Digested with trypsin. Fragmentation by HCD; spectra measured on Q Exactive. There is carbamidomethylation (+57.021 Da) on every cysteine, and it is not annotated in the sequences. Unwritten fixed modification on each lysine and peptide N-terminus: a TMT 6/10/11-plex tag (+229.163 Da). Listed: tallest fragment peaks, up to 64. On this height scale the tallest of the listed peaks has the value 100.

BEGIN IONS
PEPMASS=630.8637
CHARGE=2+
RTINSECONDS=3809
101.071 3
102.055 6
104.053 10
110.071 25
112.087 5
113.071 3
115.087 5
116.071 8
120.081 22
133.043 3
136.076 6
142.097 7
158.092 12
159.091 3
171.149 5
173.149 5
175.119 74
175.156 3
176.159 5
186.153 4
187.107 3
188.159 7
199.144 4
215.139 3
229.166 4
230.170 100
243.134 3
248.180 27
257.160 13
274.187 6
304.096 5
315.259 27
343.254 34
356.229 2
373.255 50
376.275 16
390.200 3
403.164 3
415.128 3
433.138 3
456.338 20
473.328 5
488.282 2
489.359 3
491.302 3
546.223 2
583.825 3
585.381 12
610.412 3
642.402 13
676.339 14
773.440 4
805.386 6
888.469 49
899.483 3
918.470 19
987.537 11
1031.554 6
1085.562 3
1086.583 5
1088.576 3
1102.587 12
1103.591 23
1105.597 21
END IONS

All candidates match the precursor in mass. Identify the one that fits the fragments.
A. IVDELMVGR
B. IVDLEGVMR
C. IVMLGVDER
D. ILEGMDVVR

D - ILEGMDVVR. Matched ions (b and y): 3 for A, 3 for B, 3 for C and 14 for D.

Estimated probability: 0.99
Fragment ions: y1 (175.119) | y2 (274.187) | y3 (373.255) | y4 (488.282) | y6 (676.339) | y7 (805.386) | y8 (918.470) | b1 (343.254) | b2 (456.338) | b3 (585.381) | b4 (642.402) | b5 (773.440) | b6 (888.469) | b7 (987.537) | y1-NH3 (158.092) | y2-NH3 (257.160) | y3-NH3 (356.229) | a1 (315.259) | internal VV-CO (171.149) | internal VV (199.144) | internal LE-CO (215.139) | internal LE (243.134) | internal GMD (304.096) | internal GMDV (403.164) | internal EGMD (433.138) | immonium E (102.055) | immonium M (104.053) | immonium R-NH3 (112.087) | tag ion (230.170)